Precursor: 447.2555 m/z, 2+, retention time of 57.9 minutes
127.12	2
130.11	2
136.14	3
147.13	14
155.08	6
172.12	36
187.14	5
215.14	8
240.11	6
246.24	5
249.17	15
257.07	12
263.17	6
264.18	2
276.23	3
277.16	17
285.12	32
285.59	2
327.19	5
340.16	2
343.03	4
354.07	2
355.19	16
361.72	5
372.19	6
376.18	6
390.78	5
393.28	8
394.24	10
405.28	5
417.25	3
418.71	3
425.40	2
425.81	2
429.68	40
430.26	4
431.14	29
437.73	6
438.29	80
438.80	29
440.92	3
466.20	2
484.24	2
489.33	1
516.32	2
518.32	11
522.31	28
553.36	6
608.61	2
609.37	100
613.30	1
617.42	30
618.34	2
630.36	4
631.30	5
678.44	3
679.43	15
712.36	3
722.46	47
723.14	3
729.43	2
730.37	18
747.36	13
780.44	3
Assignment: LYVLETR (99%)
Elemental formula: C41H68N10O12; Mass error: -6.0 ppm; Intensity explained: 23%; Cleavages seen: 5 of 6; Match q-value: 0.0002; Protein: Alkaline phosphatase (AB1Y20_005855, A0AB34J300); Position in protein: 286-292; Precursor neutral mass: 892.496 Da
Marked peaks:
438.29: precursor-H2O²⁺
617.42: y5
277.16: b2
249.17: a2
518.32: y4
376.18: b3
405.28: y3
780.44: y6
136.14: imm(Y)
276.23: y2
489.33: b4

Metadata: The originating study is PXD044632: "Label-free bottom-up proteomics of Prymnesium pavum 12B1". Sample species: Prymnesium parvum. Sample details: strain: 12B1; material: lyophilized cell pellet; extract: tryptic peptides (urea/SDS lysate). Proteins were digested with trypsin. Instrument: Orbitrap Fusion; fragmentation: CID. MS2 resolution: low (0.5 m/z tolerance).